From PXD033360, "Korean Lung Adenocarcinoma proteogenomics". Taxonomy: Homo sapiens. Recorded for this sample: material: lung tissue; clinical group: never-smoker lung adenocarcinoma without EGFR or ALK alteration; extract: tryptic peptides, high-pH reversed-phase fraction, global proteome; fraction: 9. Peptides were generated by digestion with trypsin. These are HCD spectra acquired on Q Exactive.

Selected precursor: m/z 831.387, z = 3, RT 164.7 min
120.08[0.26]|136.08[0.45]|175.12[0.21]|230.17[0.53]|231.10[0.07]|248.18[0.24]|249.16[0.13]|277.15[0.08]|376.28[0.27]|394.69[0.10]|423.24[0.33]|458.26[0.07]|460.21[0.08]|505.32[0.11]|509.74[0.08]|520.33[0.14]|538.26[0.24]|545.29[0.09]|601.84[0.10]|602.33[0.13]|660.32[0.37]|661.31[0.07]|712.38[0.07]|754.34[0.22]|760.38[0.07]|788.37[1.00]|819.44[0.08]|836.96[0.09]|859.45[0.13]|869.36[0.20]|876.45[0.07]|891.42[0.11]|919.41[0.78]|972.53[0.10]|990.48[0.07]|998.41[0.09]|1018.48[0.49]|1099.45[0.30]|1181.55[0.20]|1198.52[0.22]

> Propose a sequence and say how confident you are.
1) [TMT6plex]-NNSDQMVYIVTEDTDDFTR, 99%

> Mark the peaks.
120.08 (Imm-F); 136.08 (Imm-Y); 175.12 (y1); 230.17 (intact tag); 231.10 (internal TE); 249.16 (internal YI-CO); 277.15 (internal YI); 423.24 (y3); 458.26 (b2); 538.26 (y4); 545.29 (b3); 660.32 (b4); 754.34 (y6); 760.38 (a5); 788.37 (b5); 869.36 (y7); 891.42 (a6); 919.41 (b6); 998.41 (y8); 1018.48 (b7); 1099.45 (y9); 1181.55 (b8); 1198.52 (y10)

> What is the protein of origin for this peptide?
Phospholipid scramblase 4 (PLSCR4, Q9NRQ2), residues 147 to 165.

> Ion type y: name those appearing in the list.
y1, y3, y4, y6, y7, y8, y9 and y10.

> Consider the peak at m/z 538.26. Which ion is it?
At m/z 538.26 the ion is y4, which denotes the last 4 residues (DFTR), charge 1+.